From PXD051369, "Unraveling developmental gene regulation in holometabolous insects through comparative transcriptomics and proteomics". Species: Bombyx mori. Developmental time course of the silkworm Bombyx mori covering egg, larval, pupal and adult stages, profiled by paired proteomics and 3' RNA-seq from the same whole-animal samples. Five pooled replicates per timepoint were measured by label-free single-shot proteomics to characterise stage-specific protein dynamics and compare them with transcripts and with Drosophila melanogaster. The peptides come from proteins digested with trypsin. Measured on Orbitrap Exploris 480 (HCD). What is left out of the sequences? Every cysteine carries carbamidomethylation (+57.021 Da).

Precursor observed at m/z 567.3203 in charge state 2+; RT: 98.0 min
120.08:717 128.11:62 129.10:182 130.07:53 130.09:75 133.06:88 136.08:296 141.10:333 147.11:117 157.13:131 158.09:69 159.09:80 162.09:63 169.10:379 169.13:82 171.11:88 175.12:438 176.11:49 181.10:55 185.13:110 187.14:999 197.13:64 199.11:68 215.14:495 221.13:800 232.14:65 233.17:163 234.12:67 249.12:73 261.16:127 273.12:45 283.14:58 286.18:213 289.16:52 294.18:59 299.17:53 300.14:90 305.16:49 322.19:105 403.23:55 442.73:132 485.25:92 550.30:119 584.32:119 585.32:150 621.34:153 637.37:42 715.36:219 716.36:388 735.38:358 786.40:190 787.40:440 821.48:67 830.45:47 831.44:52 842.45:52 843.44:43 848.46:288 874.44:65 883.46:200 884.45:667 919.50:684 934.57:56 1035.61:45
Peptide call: TLALNAFLDR
Probability: 99%
Modified residues: none | Molecular formula: C51H84N14O15 | Calculated monoisotopic mass: 1132.6241 Da | Bond coverage: 7 of 9 | Source protein: PX domain-containing protein (A0A8R2M688) | Position in protein: 125-134 | Species: Bombyx mori | Observed mass: 1132.626 Da | Order not shown by the fragments: T1-L2, L8-D9
Peak labels: [(175.12, "y1"), (403.23, "y3"), (550.30, "y4"), (621.34, "y5"), (735.38, "y6"), (848.46, "y7"), (919.50, "y8"), (215.14, "b2"), (286.18, "b3"), (158.09, "y1-NH3"), (273.12, "y2-NH3"), (830.45, "y7-H2O"), (831.44, "y7-NH3"), (197.13, "b2-H2O"), (187.14, "a2"), (157.13, "int. LA-CO"), (185.13, "int. LA"), (233.17, "int. FL-CO"), (261.16, "int. FL"), (299.17, "int. ALN"), (120.08, "immonium F")]
Probable second peptide in the scan: TFPAMVYFR (2+), giving b2 249.12, y2 322.19, y3 485.25, y4 584.32, y5 715.36, y6 786.40, y7 883.46